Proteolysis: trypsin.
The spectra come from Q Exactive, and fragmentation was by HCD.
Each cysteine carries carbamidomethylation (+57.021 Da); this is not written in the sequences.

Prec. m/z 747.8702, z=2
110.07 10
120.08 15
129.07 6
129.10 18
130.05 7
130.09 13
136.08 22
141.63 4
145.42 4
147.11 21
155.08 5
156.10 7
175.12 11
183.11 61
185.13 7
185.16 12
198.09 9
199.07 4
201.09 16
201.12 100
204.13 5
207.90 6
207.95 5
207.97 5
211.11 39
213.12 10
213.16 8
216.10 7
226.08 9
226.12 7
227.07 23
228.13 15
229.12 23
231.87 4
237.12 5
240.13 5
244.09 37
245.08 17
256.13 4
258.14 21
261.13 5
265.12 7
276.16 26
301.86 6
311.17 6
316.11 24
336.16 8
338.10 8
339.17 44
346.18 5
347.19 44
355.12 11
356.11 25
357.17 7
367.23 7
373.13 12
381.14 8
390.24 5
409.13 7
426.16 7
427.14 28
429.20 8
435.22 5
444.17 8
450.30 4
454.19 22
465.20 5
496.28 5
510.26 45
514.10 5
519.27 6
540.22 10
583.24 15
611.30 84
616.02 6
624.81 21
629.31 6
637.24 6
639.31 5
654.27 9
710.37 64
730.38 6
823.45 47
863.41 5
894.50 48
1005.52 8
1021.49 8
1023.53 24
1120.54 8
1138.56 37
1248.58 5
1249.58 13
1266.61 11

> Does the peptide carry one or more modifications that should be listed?
No reportable modification.

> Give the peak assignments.
147.11 y1, 276.16 y2, 347.19 y3, 510.26 y4, 611.30 y5, 710.37 y6, 823.45 y7, 894.50 y8, 1023.53 y9, 1138.56 y10, 1266.61 y11, 229.12 b2, 357.17 b3, 129.10 y1-H2O, 130.09 y1-NH3, 258.14 y2-H2O, 1005.52 y9-H2O, 1120.54 y10-H2O, 1249.58 y11-NH3, 624.81 y11-H2O 2+, 211.11 b2-H2O, 339.17 b3-H2O, 454.19 b4-H2O, 583.24 b5-H2O, 654.27 b6-H2O, 201.12 a2, 185.13 internal-AL, 185.16 internal-LV-CO, 201.09 internal-EA, 213.16 internal-LV, 216.10 internal-QD-CO, 227.07 internal-DE-H2O, 228.13 internal-VQ, 237.12 internal-TY-CO, 244.09 internal-QD, 245.08 internal-DE, 265.12 internal-TY, 316.11 internal-DEA, 336.16 internal-TYA, 355.12 internal-QDE-H2O, 373.13 internal-QDE, 429.20 internal-DEAL, 435.22 internal-VTYA, 444.17 internal-QDEA, 465.20 internal-TYAE, 136.08 immonium Y

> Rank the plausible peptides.
EVQDEALVTYAEK (99%)

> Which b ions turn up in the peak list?
b2 and b3.

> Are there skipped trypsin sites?
None were missed.

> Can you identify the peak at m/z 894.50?
The ion at m/z 894.50 is y8, corresponding to the last 8 residues (ALVTYAEK), charge 1+.